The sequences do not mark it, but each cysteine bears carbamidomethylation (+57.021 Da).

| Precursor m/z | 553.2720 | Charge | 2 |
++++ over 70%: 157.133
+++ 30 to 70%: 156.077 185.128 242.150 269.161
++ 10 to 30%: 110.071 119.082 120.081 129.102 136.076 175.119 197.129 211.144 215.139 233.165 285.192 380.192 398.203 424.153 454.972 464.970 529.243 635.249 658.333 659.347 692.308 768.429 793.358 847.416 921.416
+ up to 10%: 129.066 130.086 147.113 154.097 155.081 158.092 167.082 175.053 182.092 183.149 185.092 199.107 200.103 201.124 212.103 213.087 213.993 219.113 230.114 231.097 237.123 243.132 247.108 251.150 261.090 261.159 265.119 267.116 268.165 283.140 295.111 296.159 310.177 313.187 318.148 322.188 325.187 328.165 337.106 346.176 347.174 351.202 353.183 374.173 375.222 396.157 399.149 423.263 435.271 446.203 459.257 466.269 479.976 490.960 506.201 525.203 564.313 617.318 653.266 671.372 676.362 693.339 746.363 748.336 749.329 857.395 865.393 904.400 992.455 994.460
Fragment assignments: 156.077 = y1 | 269.161 = y2 | 398.203 = y3 | 529.243 = y4 | 692.308 = y5 | 793.358 = y6 | 921.416 = y8 | 992.455 = y9 | 185.128 = b2 | 242.150 = b3 | 313.187 = b4 | 251.150 = y2-H2O | 380.192 = y3-H2O | 157.133 = a2 | 285.192 = a4 | 129.066 = AG internal | 200.103 = AGA internal | 212.103 = GAT-H2O internal | 215.139 = EI-CO internal | 230.114 = GAT internal | 237.123 = TY-CO internal | 243.132 = EI internal | 247.108 = TY-H2O internal | 261.090 = ME internal | 265.119 = TY internal | 267.116 = YM-CO internal | 295.111 = YM internal | 374.173 = MEI internal | 396.157 = TYM internal | 424.153 = YME internal | 525.203 = TYME internal | 110.071 = imm H | 136.076 = imm Y
Ranking:
1) LAGATYMEIH [99%]
PTMs: none
Monoisotopic mass: 1104.5274 Da
Precursor mass error: +1.9 ppm
Matched intensity: 56%
Bonds covered: 9 of 9
Observed mass: 1104.529 Da
Stretches of unproven order: none

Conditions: Species sampled: Homo sapiens. For these spectra the fragmentation method was HCD.